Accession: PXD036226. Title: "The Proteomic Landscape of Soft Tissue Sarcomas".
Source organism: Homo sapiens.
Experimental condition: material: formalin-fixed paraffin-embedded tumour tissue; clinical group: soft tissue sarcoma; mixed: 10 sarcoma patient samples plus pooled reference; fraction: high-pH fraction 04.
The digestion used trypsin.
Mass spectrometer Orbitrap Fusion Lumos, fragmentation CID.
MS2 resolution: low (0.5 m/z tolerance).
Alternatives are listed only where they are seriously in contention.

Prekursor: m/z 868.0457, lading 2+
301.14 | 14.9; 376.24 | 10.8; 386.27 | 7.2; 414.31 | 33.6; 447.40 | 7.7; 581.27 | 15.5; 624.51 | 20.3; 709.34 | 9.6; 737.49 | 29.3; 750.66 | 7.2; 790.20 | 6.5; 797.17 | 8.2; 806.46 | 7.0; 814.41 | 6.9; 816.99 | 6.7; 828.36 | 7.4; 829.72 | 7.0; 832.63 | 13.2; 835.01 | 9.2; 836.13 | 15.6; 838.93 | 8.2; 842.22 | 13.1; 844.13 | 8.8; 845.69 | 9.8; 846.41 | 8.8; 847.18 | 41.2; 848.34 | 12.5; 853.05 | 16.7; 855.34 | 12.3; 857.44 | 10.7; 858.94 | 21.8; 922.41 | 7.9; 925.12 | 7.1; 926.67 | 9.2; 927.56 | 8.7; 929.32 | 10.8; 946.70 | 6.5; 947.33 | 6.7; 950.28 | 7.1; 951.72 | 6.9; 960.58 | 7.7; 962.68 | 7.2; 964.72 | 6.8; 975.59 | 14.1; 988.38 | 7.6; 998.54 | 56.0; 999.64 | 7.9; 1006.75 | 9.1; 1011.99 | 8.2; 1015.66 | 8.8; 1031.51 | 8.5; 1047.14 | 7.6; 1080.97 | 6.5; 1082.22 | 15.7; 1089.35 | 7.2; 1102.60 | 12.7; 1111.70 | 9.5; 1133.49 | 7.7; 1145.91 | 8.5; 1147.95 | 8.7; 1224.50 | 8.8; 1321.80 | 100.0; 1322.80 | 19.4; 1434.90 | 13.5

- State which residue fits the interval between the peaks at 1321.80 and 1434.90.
  The match is leucine or isoleucine (L/I): gap 113.10, residue mass 113.08.

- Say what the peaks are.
  m/z 301.14: b1
m/z 386.27: a2
m/z 414.31: b2
m/z 624.51: b4
m/z 737.49: b5
m/z 806.46: a6
m/z 858.94: precursor-H2O 2+
m/z 998.54: y9
m/z 999.64: y9 13C
m/z 1111.70: y10
m/z 1145.91: b9
m/z 1321.80: y12
m/z 1322.80: y12 13C
m/z 1434.90: y13

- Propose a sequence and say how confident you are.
  (tmt)-ALPLIPIVVEQTGR 99%

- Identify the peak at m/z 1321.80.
  m/z 1321.80 is due to y12, that is, the last 12 residues (PLIPIVVEQTGR), charge 1+.